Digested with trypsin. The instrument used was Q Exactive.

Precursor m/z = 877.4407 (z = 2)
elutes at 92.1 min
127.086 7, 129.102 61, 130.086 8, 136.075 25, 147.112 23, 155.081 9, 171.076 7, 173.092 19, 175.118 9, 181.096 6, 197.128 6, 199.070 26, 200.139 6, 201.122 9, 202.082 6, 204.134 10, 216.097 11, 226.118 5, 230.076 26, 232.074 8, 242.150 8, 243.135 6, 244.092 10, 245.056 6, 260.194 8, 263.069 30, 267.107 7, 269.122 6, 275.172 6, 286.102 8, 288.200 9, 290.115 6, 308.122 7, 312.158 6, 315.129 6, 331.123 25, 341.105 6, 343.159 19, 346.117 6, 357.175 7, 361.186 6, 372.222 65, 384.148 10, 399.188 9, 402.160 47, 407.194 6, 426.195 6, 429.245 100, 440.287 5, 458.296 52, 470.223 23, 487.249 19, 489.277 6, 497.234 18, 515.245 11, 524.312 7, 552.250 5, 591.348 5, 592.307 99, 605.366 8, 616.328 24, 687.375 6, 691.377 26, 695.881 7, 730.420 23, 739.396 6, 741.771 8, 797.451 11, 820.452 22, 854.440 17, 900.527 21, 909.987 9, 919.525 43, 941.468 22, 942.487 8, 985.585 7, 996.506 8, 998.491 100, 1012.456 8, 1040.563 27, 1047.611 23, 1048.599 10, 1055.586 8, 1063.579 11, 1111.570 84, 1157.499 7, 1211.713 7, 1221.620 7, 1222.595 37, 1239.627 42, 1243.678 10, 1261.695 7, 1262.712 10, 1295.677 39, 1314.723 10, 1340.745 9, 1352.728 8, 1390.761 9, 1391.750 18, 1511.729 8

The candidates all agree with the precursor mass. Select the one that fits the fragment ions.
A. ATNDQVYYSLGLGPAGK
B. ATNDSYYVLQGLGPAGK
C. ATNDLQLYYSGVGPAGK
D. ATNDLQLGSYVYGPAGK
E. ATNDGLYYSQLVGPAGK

Answer: D
Ion matches (b and y): 8 for A, 8 for B, 12 for C, 16 for D and 9 for E.

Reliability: confident, 99%
Annotated peaks:
y1-H2O 129.102
y1-NH3 130.086
imm. Y 136.075
y1 147.112
b2-H2O 155.081
b2 173.092
ND-CO internal 202.082
y2 204.134
TN internal 216.097
GPA internal 226.118
ND internal 230.076
LQ internal 242.150
b3-H2O 269.122
y3 275.172
GSY-H2O internal 290.115
GSY internal 308.122
TND internal 331.123
NDL internal 343.159
DLQ internal 357.175
y4 372.222
b4-H2O 384.148
b4 402.160
GSYV internal 407.194
y5 429.245
a5 487.249
b5-H2O 497.234
b5 515.245
y6 592.307
y7 691.377
y8 854.440
y9 941.468
y10 998.491
y11 1111.570
y12-H2O 1221.620
y12-NH3 1222.595
y12 1239.627
y13 1352.728